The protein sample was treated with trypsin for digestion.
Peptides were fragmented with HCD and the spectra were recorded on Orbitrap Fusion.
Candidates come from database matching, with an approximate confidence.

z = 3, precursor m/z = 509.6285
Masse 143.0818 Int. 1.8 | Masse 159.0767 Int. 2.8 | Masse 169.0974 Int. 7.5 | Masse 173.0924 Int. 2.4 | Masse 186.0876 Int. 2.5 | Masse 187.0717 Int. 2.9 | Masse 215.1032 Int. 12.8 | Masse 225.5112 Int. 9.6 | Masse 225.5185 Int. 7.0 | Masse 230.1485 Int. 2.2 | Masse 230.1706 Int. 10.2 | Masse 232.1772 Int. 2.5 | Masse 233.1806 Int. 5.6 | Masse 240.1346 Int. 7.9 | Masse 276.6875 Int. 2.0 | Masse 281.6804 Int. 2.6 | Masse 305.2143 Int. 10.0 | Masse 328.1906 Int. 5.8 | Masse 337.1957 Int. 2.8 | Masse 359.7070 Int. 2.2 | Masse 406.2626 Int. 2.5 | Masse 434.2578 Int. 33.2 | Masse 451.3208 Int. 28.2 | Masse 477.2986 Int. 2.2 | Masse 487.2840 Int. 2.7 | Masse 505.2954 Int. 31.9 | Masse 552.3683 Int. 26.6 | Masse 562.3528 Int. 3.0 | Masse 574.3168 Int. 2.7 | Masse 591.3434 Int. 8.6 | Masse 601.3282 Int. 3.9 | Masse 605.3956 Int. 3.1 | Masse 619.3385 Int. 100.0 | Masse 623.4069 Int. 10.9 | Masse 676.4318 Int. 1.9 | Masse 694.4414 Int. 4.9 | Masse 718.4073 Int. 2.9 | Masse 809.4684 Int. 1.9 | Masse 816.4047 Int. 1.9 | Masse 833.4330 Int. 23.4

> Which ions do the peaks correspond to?
143.0818 = int AA | 159.0767 = int DA-28 | 173.0924 = int AT | 186.0876 = int AN | 187.0717 = int DA | 215.1032 = int VD | 276.6875 = y2(2+) | 305.2143 = tag ion | 406.2626 = a1 | 434.2578 = b1 | 451.3208 = y1 | 477.2986 = a2 | 487.2840 = b2-18 | 505.2954 = b2 | 552.3683 = y2 | 591.3434 = a3 | 601.3282 = b3-18 | 605.3956 = y3-18 | 619.3385 = b3 | 623.4069 = y3 | 676.4318 = y4-18 | 694.4414 = y4 | 718.4073 = b4 | 809.4684 = y5 | 816.4047 = b5-17 | 833.4330 = b5

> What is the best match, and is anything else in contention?
(tmtpro)-EANVDAATK(tmtpro) 0.99

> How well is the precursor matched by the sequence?
Taking 509.6272 as the calculated m/z, the error equals +2.6 ppm.